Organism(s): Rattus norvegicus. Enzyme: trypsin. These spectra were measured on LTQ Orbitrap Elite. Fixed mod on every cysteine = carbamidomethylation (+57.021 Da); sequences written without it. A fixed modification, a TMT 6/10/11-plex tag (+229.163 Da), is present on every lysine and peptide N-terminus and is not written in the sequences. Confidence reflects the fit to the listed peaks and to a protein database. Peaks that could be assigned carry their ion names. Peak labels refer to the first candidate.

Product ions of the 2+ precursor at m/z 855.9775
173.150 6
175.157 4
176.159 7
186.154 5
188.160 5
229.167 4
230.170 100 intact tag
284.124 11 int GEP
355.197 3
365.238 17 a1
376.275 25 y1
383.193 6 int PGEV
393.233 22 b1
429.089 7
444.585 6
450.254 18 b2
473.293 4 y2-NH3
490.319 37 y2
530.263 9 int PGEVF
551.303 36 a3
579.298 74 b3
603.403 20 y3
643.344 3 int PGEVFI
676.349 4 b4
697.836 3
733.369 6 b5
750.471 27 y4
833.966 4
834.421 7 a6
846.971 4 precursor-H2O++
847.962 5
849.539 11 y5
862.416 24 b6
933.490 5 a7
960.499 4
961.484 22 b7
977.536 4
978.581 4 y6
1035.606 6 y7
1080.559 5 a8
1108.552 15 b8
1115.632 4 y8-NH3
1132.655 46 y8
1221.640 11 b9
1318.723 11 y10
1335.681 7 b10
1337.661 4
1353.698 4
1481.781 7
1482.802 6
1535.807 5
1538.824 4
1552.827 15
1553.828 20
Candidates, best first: {"YGEPGEVFINK": 0.99}
PTMs: only the fixed ones
Formula: C74[13C]8H125N15[15N]2O22
Explained intensity: 82%
Observed mass: 1709.940 Da